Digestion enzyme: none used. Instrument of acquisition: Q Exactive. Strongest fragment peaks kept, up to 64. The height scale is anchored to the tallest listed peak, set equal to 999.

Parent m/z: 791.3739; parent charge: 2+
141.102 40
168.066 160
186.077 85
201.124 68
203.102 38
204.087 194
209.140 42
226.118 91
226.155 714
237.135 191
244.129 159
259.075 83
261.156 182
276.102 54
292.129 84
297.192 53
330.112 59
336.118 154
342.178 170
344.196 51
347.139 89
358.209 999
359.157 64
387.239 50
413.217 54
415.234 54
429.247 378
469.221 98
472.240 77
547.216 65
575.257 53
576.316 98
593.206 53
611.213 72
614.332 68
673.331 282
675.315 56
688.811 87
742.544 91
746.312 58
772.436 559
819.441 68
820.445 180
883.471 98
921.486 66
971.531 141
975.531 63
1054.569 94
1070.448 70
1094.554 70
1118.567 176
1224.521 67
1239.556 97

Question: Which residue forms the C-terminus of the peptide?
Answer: Asparagine (N).

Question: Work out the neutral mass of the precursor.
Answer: 1580.733 Da, found by subtracting 1.00728 from the m/z and multiplying the difference by 2.

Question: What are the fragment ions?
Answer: 226.118 [QP internal], 226.155 [PK internal], 244.129 [y2-NH3], 261.156 [y2], 276.102 [QM(+15.99) internal], 292.129 [YQ internal], 297.192 [APK internal], 336.118 [b3], 344.196 [PVF internal], 347.139 [QM(+15.99)A internal], 358.209 [y3], 415.234 [PVFA internal], 429.247 [y4], 547.216 [b5-CH4SO], 576.316 [y5], 593.206 [b5-H2O], 611.213 [b5], 746.312 [b7-CH4SO], 772.436 [y7], 883.471 [y8-NH3], 971.531 [y9], 1054.569 [y10-CH4SO], 1118.567 [y10]

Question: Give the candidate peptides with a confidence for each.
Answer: DGYQM(+15.99)AQPVFAPKN, probability 99%